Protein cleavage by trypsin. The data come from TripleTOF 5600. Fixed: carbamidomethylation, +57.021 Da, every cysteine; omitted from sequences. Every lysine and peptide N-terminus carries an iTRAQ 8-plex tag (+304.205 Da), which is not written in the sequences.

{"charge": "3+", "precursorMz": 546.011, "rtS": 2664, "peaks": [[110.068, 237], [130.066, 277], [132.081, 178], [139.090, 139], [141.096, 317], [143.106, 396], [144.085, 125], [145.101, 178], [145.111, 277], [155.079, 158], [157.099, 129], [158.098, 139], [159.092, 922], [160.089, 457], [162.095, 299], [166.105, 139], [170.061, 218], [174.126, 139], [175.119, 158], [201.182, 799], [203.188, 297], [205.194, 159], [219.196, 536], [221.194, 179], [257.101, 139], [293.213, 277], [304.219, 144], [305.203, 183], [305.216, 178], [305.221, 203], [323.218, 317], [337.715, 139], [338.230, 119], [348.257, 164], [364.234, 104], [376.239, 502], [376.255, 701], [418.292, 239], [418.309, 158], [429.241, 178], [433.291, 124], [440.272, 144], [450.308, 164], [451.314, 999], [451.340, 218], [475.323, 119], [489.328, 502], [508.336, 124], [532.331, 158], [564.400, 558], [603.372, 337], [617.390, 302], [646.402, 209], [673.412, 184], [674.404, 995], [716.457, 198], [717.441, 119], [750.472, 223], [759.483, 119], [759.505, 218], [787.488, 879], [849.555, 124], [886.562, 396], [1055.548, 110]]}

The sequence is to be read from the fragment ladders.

The precursor ion (m/z 546.011, charge 3+) has a neutral mass of 1635.011 Da.

Reading from the C-terminal end, the y series starts at water plus a proton (19.018):
y1 451.314: +432.296 = K(+304.21)
y2 564.400: +113.086 = L/I
y3 750.472: +186.072 = W
y4 849.555: +99.083 = V
Gap from the last y ion to MH+: 786.46 = a gap of unknown composition

For the b series, read from the N-terminus and start from a proton (1.007):
b1 376.255: +375.248 = A with the terminal +304.21
b2 489.328: +113.073 = L/I
b3 617.390: +128.062 = Q
b4 674.404: +57.014 = G
b5 787.488: +113.084 = L/I
b6 886.562: +99.074 = V
Step from the final b ion to the whole peptide (MH+ - H2O): 731.45 = a gap of unknown composition

Calculated mass 1635.033 Da; matched peptide ALQGLVWLK. Caveat: nothing in these steps tells L from I.

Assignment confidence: high, 99%
Fragment annotation: 451.314 [y1] | 564.400 [y2] | 750.472 [y3] | 849.555 [y4] | 376.255 [b1] | 489.328 [b2] | 617.390 [b3] | 674.404 [b4] | 787.488 [b5] | 886.562 [b6] | 348.257 [a1] | 159.092 [immonium W]